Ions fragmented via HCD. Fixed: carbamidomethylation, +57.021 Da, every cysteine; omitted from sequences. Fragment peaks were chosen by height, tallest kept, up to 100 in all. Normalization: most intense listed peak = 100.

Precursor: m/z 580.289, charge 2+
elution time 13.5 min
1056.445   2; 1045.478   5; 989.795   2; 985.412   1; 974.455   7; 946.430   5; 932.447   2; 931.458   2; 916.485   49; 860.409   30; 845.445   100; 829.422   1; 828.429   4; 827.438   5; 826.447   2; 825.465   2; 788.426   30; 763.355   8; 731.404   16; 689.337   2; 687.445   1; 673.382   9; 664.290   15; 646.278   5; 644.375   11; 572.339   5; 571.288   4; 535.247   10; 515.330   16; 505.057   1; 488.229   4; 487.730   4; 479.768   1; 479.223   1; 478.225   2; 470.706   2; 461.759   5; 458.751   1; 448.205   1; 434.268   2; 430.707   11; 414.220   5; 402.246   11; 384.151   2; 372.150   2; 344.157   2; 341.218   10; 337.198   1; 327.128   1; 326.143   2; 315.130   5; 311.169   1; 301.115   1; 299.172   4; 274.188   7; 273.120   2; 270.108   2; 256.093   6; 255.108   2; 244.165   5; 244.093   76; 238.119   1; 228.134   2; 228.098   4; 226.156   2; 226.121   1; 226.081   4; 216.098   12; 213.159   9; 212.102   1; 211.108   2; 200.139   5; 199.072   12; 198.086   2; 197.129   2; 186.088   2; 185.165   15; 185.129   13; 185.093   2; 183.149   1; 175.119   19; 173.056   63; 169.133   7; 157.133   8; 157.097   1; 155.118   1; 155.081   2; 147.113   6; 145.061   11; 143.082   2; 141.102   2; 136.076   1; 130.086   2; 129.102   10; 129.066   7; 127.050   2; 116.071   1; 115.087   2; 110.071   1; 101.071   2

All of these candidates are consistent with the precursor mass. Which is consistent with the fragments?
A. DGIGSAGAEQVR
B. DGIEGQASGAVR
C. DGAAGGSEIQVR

C = DGAAGGSEIQVR.

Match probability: 99%
Fragment assignments:
y1	175.119
y2	274.188
y3	402.246
y4	515.330
y5	644.375
y6	731.404
y7	788.426
y8	845.445
y9	916.485
y9 2+	458.751
b2	173.056
b3	244.093
b4	315.130
b5	372.150
y8-H2O	827.438
y8-H2O 2+	414.220
b3-H2O	226.081
a2	145.061
a3	216.098
a5	344.157
prec-H2O 2+	571.288
int AA-CO	115.087
int GA	129.066
int AA	143.082
int AGG	186.088
int QV-CO	200.139
int QV	228.134
int AGGS	273.120
int IQV	341.218
imm Q	101.071